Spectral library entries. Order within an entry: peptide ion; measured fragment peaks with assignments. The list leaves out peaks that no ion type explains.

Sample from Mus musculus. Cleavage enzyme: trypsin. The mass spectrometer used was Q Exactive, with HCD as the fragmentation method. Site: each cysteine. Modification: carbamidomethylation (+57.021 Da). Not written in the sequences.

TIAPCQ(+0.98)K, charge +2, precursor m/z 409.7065
1) peak 70.0655 10 [Imm-P]
2) peak 74.0604 6 [a(1)]
3) peak 84.0810 4 [Imm-K-NH3]
4) peak 86.0966 14 [Imm-L/I]
5) peak 129.1018 4 [y(1)-H2O]
6) peak 130.0859 1 [y(1)-NH3]
7) peak 133.0425 5 [Imm-C(cam)]
8) peak 141.1016 4 [internal AP-CO]
9) peak 147.1120 2 [y(1)]
10) peak 157.1329 2 [internal IA-CO]
11) peak 169.0969 3 [internal AP]
12) peak 185.1279 1 [internal IA]
13) peak 187.1435 100 [a(2)]
14) peak 215.1384 17 [b(2)]
15) peak 230.0947 2 [internal PC-CO]
16) peak 258.0903 6 [internal PC]
17) peak 258.1441 3 [y(2)-H2O]
18) peak 267.1222 2 [y(4)++]
19) peak 276.1549 3 [y(2)]
20) peak 286.1753 1 [b(3)]
21) peak 290.0797 2 [internal CQ(+0.98)]
22) peak 329.1266 4 [internal APC]
23) peak 387.1322 5 [internal PCQ(+0.98)]
24) peak 436.1854 8 [y(3)]
25) peak 458.1696 3 [internal APCQ(+0.98)]
26) peak 533.2376 18 [y(4)]
27) peak 604.2747 23 [y(5)]
How sure: 99%

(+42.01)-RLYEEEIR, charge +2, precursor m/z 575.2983
1) peak 84.0446 5 [Imm-E-H2O]
2) peak 86.0967 40 [Imm-L/I]
3) peak 102.0549 5 [Imm-E]
4) peak 112.0868 6 [Imm-R-NH3]
5) peak 136.0753 100 [Imm-Y]
6) peak 158.0919 9 [y(1)-NH3]
7) peak 175.1184 37 [y(1)]
8) peak 199.1182 4 [b(1)]
9) peak 271.1758 6 [y(2)-NH3]
10) peak 288.2022 62 [y(2)]
11) peak 400.2182 5 [y(3)-NH3]
12) peak 417.2444 7 [y(3)]
13) peak 546.2875 10 [y(4)]
14) peak 566.2916 10 [precursor-H2O++]
15) peak 566.7872 10 [precursor-NH3++]
16) peak 604.3075 8 [b(4)]
17) peak 675.3288 12 [y(5)]
18) peak 733.3503 13 [b(5)]
19) peak 834.3961 15 [a(6)]
20) peak 838.3925 23 [y(6)]
21) peak 862.3920 38 [b(6)]
22) peak 951.4755 13 [y(7)]
23) peak 975.4741 5 [b(7)]
How sure: 85%